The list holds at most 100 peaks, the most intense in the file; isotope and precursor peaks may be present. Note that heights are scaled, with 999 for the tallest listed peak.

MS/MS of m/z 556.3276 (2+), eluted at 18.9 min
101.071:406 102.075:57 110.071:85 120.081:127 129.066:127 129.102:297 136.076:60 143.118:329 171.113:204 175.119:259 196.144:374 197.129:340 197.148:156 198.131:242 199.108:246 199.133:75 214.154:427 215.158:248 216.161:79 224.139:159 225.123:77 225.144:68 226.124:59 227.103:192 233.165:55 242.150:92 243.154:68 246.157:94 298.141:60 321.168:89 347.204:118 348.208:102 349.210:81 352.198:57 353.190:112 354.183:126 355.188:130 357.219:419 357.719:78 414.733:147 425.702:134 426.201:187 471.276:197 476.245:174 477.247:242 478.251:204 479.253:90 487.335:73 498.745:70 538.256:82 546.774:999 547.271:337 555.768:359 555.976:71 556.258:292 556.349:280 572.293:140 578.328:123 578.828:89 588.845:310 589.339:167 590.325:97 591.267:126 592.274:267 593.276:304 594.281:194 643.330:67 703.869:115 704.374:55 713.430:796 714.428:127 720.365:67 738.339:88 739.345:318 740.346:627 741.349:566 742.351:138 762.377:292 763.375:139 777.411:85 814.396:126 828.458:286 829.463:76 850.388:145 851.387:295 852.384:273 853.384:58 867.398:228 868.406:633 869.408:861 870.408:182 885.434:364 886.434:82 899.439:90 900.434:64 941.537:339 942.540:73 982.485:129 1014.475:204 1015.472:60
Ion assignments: 143.12 (a2) | 171.11 (b2) | 175.12 (y1) | 246.16 (y2) | 357.22 (y6++) | 357.72 (y6++ isotope) | 414.73 (y7++) | 471.28 (y8++) | 487.34 (y4) | 713.43 (y6) | 714.43 (y6 isotope) | 828.46 (y7) | 829.46 (y7 isotope) | 941.54 (y8) | 942.54 (y8 isotope)
Best hit: AVIDPEKIAR (99%)
Molecular formula: C49H86N14O15
Calculated mass: 1110.6397 Da
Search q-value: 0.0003
Source protein: S-adenosylmethionine synthase (metK, B2UR09)
Protein positions: 64-73
Organism: Akkermansia muciniphila
Observed mass: 1110.641 Da
Residues whose order the peaks leave open: A1-V2, P5-E6, K7-I8

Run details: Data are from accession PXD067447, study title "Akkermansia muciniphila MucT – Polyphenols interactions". Source organism: Akkermansia muciniphila ATCC BAA-835. Sample details: strain: MucT (ATCC BAA-835); material: cells; medium: basal medium; treatment: vehicle control; time: 21 h. The enzyme used for digestion was trypsin. Spectra were recorded on Orbitrap Exploris 480 using HCD fragmentation.